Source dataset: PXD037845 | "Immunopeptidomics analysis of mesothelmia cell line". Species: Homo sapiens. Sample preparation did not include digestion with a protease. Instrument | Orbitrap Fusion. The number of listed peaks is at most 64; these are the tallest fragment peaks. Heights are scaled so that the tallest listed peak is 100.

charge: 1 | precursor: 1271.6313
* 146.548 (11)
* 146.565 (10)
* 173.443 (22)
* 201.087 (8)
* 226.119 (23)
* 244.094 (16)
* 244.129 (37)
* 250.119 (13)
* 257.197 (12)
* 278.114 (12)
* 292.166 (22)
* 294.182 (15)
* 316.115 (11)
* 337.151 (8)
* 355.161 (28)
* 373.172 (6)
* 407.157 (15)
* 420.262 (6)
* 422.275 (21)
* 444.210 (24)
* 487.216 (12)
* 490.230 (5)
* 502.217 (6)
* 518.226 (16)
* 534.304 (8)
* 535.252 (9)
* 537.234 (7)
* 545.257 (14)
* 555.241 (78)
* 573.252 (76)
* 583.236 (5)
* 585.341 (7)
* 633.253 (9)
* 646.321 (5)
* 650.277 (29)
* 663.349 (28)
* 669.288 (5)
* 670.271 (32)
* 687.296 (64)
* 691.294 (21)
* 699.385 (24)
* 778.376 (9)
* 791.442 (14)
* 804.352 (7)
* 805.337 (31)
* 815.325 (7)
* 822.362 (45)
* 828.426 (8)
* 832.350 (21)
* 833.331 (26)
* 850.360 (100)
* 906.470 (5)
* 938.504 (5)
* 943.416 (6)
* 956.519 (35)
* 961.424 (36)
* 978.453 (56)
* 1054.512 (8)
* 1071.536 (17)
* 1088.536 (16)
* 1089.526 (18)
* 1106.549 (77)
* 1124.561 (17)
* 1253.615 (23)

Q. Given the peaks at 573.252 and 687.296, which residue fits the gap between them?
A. Observed difference: 114.044. Matching residue: asparagine (N). Residue mass: 114.043.

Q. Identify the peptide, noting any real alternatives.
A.
1. AEDKENYKKF, 99%

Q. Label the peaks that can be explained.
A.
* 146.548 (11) [none]
* 146.565 (10) [none]
* 173.443 (22) [none]
* 201.087 (8) [b2]
* 226.119 (23) [none]
* 244.094 (16) [EN internal]
* 244.129 (37) [DK internal]
* 250.119 (13) [NY-CO internal]
* 257.197 (12) [KK internal]
* 278.114 (12) [NY internal]
* 292.166 (22) [YK internal]
* 294.182 (15) [y2]
* 316.115 (11) [b3]
* 337.151 (8) [none]
* 355.161 (28) [EDK-H2O internal]
* 373.172 (6) [EDK internal]
* 407.157 (15) [ENY internal]
* 420.262 (6) [YKK internal]
* 422.275 (21) [y3]
* 444.210 (24) [b4]
* 487.216 (12) [DKEN internal]
* 490.230 (5) [none]
* 502.217 (6) [EDKE internal]
* 518.226 (16) [none]
* 534.304 (8) [NYKK internal]
* 535.252 (9) [KENY internal]
* 537.234 (7) [none]
* 545.257 (14) [a5]
* 555.241 (78) [b5-H2O]
* 573.252 (76) [b5]
* 583.236 (5) [none]
* 585.341 (7) [y4]
* 633.253 (9) [none]
* 646.321 (5) [none]
* 650.277 (29) [none]
* 663.349 (28) [none]
* 669.288 (5) [b6-H2O]
* 670.271 (32) [b6-NH3]
* 687.296 (64) [b6]
* 691.294 (21) [none]
* 699.385 (24) [y5]
* 778.376 (9) [none]
* 791.442 (14) [none]
* 804.352 (7) [none]
* 805.337 (31) [none]
* 815.325 (7) [none]
* 822.362 (45) [a7]
* 828.426 (8) [y6]
* 832.350 (21) [b7-H2O]
* 833.331 (26) [b7-NH3]
* 850.360 (100) [b7]
* 906.470 (5) [none]
* 938.504 (5) [y7-H2O]
* 943.416 (6) [none]
* 956.519 (35) [y7]
* 961.424 (36) [b8-NH3]
* 978.453 (56) [b8]
* 1054.512 (8) [none]
* 1071.536 (17) [none]
* 1088.536 (16) [b9-H2O]
* 1089.526 (18) [b9-NH3]
* 1106.549 (77) [b9]
* 1124.561 (17) [none]
* 1253.615 (23) [p-H2O]

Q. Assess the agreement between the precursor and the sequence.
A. Compared with the calculated m/z (1271.6266), the error amounts to +3.7 ppm.

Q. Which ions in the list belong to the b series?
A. b2, b3, b4, b5, b6, b7, b8 and b9.

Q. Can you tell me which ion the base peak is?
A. m/z 850.360: b7, the first 7 residues (AEDKENY), charge 1+.